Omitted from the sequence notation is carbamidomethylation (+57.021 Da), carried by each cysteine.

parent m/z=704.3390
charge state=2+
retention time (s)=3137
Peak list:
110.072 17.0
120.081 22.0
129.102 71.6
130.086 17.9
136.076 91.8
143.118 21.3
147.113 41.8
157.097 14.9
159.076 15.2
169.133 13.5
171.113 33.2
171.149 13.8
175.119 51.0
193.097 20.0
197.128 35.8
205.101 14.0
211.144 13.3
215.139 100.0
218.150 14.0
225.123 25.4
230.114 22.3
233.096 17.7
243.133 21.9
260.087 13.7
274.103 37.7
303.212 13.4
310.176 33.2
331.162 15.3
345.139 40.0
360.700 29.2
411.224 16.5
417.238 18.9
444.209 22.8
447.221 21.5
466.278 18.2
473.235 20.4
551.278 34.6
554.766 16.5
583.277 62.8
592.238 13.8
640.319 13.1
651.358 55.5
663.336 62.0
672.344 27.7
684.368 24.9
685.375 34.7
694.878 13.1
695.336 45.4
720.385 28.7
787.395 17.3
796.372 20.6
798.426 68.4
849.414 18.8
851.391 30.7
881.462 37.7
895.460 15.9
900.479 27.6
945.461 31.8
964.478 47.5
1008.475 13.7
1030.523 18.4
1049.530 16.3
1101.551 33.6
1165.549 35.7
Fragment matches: 129.10 y1-H2O, 130.09 y1-NH3, 147.11 y1, 159.08 b2, 218.15 y2, 274.10 b3, 345.14 b4, 444.21 b5, 447.22 y5, 672.34 p-CH4SO 2+, 695.34 p-H2O 2+, 787.40 y9-CH4SO, 851.39 y9, 900.48 y10-CH4SO, 964.48 y10
Rank 1: ASDAVLM[+15.9949]GSIGGDAK (probable, 95%)
Modified residues: oxidation on M7 | Chemical formula: C57H98N16O23S | Monoisotopic mass: 1406.6711 Da | Explained intensity: 25% | Cleavages seen: 8 of 14 | Order not shown by the fragments: A1-S2, M7-I10, G11-D13
Apparently also in the isolation window: EIGYMYGQYKR (2+, m/z 704.34): 175.12 y1, 243.13 b2, 303.21 y2, 466.28 y3, 651.36 y5, 945.46 y7, 1165.55 y9

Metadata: Peptides were produced with trypsin as the protease.